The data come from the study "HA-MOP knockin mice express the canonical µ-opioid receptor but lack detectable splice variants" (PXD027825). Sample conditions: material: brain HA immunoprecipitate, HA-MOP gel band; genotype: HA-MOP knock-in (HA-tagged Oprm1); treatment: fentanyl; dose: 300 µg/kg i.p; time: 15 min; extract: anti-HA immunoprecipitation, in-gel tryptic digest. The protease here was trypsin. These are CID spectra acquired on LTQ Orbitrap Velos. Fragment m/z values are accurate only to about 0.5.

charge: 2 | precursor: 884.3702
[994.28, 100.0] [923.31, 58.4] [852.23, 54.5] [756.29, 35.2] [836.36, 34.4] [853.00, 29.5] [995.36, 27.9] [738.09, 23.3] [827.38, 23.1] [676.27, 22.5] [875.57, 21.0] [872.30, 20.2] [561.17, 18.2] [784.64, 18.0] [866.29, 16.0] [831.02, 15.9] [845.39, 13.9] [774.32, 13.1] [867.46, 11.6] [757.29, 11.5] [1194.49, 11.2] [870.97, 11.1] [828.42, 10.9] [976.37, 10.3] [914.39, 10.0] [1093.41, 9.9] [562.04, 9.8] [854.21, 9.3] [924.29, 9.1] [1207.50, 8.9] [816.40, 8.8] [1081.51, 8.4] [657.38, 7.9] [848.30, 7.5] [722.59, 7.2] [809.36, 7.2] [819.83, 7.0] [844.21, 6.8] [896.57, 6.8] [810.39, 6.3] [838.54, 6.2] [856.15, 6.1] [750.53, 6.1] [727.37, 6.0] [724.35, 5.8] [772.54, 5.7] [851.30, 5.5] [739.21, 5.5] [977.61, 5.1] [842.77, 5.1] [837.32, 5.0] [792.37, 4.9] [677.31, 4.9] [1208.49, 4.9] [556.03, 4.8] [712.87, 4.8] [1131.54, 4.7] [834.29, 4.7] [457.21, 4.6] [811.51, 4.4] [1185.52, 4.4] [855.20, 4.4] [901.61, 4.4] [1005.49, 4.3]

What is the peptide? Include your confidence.
TVDEETVASC[+57.0215]DPDSSR [confident]

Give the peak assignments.
561.17	y5
657.38	b6-H2O
676.27	y6
677.31	y6 M+1
756.29	b7-H2O
757.29	b7-H2O M+1
774.32	b7
827.38	b8-H2O
828.42	b8-H2O M+1
836.36	y7
837.32	y7 M+1
845.39	b8
875.57	parent-H2O²⁺
914.39	b9-H2O
923.31	y8
924.29	y8 M+1
976.37	y9-H2O
994.28	y9
995.36	y9 M+1
1093.41	y10
1194.49	y11
1207.50	b11
1208.49	b11 M+1